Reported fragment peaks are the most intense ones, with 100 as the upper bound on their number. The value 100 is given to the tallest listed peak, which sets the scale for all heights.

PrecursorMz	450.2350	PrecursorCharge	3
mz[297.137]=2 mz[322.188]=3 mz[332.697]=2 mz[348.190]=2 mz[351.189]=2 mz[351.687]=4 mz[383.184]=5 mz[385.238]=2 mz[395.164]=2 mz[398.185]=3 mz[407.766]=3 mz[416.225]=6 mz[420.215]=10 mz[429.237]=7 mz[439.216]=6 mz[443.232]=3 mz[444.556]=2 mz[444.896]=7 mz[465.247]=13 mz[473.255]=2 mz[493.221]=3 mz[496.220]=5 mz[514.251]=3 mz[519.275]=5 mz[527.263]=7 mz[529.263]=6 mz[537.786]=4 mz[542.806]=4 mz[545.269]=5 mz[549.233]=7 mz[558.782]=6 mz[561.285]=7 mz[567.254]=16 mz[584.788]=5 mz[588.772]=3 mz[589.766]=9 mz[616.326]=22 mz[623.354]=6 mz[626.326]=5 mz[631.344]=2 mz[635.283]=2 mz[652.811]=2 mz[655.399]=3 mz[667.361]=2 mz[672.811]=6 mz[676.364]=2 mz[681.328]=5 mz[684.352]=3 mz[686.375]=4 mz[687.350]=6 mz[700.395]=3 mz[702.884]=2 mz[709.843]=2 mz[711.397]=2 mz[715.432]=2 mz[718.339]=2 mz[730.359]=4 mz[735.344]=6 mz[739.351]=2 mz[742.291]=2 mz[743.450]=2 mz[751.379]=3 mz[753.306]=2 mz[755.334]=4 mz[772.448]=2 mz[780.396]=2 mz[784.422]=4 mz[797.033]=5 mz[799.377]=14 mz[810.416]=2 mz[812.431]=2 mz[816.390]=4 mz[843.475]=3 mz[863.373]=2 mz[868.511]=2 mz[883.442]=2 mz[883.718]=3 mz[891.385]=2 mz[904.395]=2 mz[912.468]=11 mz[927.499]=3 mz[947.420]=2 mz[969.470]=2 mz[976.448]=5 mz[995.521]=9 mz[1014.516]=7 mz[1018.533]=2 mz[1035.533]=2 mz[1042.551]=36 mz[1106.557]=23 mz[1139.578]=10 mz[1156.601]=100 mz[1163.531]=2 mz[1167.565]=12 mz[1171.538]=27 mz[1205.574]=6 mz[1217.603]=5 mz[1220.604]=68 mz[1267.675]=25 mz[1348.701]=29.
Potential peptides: {"KYQINQNGEVR": "low, 50%"}
Peak assignments: y6^2 (351.687), y7 (816.390), y8^2 (465.247), y9^2 (529.263), y10 (1220.604), y4-NH3 (443.232), y6-H2O (684.352), y7-NH3 (799.377), y8-NH3 (912.468), parent-NH3^3 (444.556), parent (1348.701)

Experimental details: The specimen is from Homo sapiens. Sample details: material: esophageal biopsy. Digestion protease: trypsin. The data come from timsTOF Pro 2.